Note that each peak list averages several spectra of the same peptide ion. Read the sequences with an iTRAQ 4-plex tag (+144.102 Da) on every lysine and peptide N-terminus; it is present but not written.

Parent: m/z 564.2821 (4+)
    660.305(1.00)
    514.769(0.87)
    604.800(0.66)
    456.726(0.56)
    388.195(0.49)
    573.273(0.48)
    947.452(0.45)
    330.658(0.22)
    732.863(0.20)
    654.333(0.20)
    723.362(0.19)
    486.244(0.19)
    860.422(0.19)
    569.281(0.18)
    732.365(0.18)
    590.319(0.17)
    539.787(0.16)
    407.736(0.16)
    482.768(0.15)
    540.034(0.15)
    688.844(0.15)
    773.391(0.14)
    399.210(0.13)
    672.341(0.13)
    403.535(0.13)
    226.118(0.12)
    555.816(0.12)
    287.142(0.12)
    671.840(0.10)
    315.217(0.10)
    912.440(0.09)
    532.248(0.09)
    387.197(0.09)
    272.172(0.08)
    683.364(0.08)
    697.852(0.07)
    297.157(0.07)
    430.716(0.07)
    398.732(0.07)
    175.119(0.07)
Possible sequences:
  SSS(ph)PGKPQAVSSLSSSHSR: 65%
  SS(ph)SPGKPQAVSSLSSSHSR: 20%
  S(ph)SSPGKPQAVSSLSSSHSR: 10%
Protein match: AF4/FMR2 family member 4 (Aff4, Q9ESC8)
Residues: 173-191
Ions assigned (first sequence): 175.119 y1; 399.210 y3; 486.244 y4; 573.273 y5; 287.142 y5++; 660.305 y6; 330.658 y6++; 773.391 y7; 387.197 y7++; 860.422 y8; 430.716 y8++; 947.452 y9; 671.840 y13++; 590.319 y16+++; 912.440 b6; 456.726 b6++; 569.281 b8++; 604.800 b9++; 654.333 b10++; 697.852 b11++; 388.195 b3-H3PO4; 407.736 b6-H3PO4++; 555.816 b9-H3PO4++; 688.844 b11-H2O++; 732.365 b12-H2O++; 539.787 p-H3PO4++++; 226.118 internal PQ; 297.157 internal PQA; 540.034 p-H3PO4++++ iso1; 672.341 y13++ iso1; 732.863 b12-H2O++ iso1

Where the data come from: This sample is of Mus musculus origin. Fragmentation mode: HCD.